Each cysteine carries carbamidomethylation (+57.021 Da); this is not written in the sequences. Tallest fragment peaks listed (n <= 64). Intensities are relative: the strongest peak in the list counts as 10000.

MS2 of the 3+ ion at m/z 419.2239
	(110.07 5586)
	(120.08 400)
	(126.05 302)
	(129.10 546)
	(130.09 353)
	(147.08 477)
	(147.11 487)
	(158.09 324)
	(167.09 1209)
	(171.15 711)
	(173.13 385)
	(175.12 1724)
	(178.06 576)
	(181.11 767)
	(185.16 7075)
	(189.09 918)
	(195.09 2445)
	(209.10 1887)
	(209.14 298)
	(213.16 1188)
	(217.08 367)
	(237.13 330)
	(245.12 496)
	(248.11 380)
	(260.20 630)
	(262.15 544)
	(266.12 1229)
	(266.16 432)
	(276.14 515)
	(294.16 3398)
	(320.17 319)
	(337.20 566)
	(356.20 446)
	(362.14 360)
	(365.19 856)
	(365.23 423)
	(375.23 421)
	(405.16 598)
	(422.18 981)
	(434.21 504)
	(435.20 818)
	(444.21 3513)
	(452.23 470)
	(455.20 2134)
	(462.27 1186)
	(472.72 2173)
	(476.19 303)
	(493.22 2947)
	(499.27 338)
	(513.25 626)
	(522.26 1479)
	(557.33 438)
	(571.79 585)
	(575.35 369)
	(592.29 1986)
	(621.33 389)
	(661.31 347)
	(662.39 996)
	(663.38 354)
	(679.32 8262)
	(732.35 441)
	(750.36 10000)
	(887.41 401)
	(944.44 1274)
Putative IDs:
  LVVGHASVACSR: 99%
Theoretical neutral mass: 1254.6503 Da
Precursor mass error: -0.3 ppm
Intensity explained: 78%
Precursor neutral mass: 1254.650 Da
Annotation: y7 750.36; y6 679.32; a2 185.16; H immonium 110.07; y8 2+ 444.21; VGH internal 294.16; y4 493.22; GH internal 195.09; y9 2+ 472.72; y5 592.29; HA internal 209.10; y1 175.12; y10 2+ 522.26; y9 944.44; GHA internal 266.12; GH-CO internal 167.09; b2 213.16; y3 422.18; y8-H2O 2+ 435.20; HA-CO internal 181.11; y10-H2O 2+ 513.25; y3-NH3 405.16; y11 2+ 571.79; y2 262.15; y2-NH3 245.12; y7-H2O 732.35; y8 887.41; y6-H2O 661.31; y1-NH3 158.09; y4-NH3 476.19

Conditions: The sample: run type: standard. Precursors were fragmented using HCD. Source: synthetic peptides.